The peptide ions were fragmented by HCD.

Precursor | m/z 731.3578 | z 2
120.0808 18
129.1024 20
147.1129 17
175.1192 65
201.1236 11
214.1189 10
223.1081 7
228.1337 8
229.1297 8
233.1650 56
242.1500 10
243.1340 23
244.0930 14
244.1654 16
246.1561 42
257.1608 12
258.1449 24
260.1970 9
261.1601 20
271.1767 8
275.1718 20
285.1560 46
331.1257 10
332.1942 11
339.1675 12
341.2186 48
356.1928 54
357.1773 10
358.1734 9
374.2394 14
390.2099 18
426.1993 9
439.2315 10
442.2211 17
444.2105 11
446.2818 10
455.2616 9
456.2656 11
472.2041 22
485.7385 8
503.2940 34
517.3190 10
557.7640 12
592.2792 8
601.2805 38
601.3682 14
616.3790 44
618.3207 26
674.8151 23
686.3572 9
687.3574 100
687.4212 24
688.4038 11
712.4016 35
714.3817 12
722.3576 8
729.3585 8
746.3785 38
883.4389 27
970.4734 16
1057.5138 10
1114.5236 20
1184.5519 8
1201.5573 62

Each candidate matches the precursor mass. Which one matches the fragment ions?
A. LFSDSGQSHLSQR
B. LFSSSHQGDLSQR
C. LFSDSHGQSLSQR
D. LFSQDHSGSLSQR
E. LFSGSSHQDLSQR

It's E: LFSGSSHQDLSQR. How many b and y ions match? 9 for A, 10 for B, 9 for C, 9 for D and 15 for E.

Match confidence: 99%
Labelled peaks:
m/z 120.0808: imm(F)
m/z 175.1192: y1
m/z 233.1650: a2
m/z 261.1601: b2
m/z 357.1773: internal QDL
m/z 390.2099: y3
m/z 442.2211: y7++
m/z 444.2105: internal QDLS
m/z 485.7385: y8++
m/z 503.2940: y4
m/z 557.7640: y10++
m/z 592.2792: y11-H2O++
m/z 601.2805: y11++
m/z 618.3207: y5
m/z 674.8151: y12++
m/z 722.3576: precursor-H2O++
m/z 729.3585: y6-NH3
m/z 746.3785: y6
m/z 883.4389: y7
m/z 970.4734: y8
m/z 1114.5236: y10
m/z 1201.5573: y11